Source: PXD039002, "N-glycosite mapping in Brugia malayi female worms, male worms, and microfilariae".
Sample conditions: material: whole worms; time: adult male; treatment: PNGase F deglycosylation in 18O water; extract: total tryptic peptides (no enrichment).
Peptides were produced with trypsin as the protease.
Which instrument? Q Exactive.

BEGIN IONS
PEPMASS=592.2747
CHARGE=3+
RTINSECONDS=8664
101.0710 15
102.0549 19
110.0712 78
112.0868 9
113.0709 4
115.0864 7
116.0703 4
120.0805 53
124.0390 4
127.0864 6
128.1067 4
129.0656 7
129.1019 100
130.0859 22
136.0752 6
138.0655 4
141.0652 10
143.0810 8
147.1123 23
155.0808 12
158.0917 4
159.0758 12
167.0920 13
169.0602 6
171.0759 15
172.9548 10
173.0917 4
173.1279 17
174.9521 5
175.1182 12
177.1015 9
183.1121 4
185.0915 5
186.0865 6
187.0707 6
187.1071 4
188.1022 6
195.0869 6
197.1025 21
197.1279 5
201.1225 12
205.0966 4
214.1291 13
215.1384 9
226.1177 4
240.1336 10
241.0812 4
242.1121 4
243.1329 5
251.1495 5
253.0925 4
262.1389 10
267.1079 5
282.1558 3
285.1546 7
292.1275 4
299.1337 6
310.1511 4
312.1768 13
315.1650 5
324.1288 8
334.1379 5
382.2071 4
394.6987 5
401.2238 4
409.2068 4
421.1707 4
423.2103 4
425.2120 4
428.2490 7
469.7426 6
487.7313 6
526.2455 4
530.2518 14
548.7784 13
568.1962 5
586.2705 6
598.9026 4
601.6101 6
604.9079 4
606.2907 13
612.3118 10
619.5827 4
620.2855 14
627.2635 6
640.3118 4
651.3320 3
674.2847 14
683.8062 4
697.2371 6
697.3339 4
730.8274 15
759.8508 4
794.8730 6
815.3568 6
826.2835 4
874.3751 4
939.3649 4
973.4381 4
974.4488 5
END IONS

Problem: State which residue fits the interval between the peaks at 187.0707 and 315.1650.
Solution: The observed gap, 128.0943, agrees with the residue mass of lysine (K), 128.0950.

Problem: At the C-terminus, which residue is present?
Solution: K, lysine.

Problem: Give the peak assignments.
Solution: 102.05 imm E, 110.07 imm H, 120.08 imm F, 129.10 y1-H2O, 130.09 y1-NH3, 147.11 y1, 159.08 a2, 169.06 b2-H2O, 187.07 b2, 262.14 y2, 315.17 b3, 324.13 internal-EGH, 394.70 y6 2+, 409.21 y3, 423.21 y7 2+, 428.25 b4, 487.73 y8 2+, 530.25 y13 3+, 586.27 precursor-H2O 3+, 627.26 b11 2+, 651.33 y5, 674.28 y11 2+, 683.81 b12 2+, 730.83 y12 2+, 794.87 y13 2+, 974.45 y8

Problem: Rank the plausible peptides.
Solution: GEKIEEDEGHEIFDK
Reliability: 0.99